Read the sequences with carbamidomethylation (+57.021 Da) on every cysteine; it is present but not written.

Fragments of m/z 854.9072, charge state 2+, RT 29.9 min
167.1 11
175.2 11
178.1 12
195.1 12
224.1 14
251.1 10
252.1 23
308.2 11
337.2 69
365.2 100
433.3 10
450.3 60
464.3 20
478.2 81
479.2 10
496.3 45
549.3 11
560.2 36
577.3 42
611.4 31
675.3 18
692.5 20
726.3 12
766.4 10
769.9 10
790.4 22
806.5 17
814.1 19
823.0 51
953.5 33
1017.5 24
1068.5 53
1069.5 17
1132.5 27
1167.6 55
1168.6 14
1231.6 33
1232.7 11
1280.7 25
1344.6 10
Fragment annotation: 175.2 y1 | 337.2 a4 | 365.2 b4 | 450.3 a5 | 478.2 b5 | 479.2 b5+i | 549.3 a6 | 560.2 y4 | 577.3 b6 | 675.3 y5 | 692.5 b7 | 769.9 y13^2 | 790.4 y6 | 806.5 b8 | 1017.5 y8 | 1132.5 y9 | 1231.6 y10 | 1232.7 y10+i | 1344.6 y11
Best candidate: IGGHLVDNIDDHM[Oxidation]TR (prob. 99%)
Mods: oxidation on M13; Molecular formula: C70H113N23O25S; Theoretical neutral mass: 1707.7999 Da; Bonds covered: 10 of 14; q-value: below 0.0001; From protein: 3-oxoacyl-(Acyl-carrier-protein) synthase 1 KasA (kasA, I7FPP0); Residues: 60-74; Organism: Mycolicibacterium smegmatis; Neutral mass: 1707.800 Da; Order not shown by the fragments: I1-G2, G3-H4, H12-T14

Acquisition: Source species: Mycolicibacterium smegmatis. Sample conditions: material: whole cells; medium: Middlebrook 7H9; time: mid-exponential phase (OD600 0.8); genotype: nagA deletion mutant. Proteolysis was carried out with trypsin. The experiment used Orbitrap Fusion as its mass spectrometer. Low-resolution MS/MS; allow 0.5 m/z on fragment masses.